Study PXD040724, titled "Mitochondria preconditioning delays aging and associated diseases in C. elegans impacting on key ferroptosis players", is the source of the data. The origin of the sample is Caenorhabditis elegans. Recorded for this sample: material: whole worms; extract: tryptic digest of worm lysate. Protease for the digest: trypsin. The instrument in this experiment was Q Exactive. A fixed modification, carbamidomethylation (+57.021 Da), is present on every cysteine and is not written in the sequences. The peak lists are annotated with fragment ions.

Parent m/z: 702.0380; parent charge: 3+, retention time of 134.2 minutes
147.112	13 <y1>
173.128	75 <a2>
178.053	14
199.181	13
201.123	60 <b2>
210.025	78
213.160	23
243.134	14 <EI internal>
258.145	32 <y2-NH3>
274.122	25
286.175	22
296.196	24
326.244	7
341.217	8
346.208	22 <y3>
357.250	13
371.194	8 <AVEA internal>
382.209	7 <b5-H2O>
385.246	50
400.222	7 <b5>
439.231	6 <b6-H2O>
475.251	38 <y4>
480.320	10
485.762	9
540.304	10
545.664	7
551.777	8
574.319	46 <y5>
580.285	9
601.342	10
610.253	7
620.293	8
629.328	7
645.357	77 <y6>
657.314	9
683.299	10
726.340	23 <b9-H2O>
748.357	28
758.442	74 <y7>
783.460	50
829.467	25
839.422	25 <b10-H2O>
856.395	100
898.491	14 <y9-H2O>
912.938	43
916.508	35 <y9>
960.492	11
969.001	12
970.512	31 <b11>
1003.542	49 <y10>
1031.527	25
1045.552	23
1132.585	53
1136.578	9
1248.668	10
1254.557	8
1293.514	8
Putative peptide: TVAGAGASEILMSSAIAVEAQK - almost certain
Elemental formula: C89H154N24O32S | Intensity explained: 46% | Bonds covered: 11 of 21 | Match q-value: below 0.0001 | Species: Caenorhabditis elegans | Precursor neutral mass: 2103.092 Da | Residues the ladder does not order: T1-V2, A3-A5, G6-L11, S14-A15, A20-Q21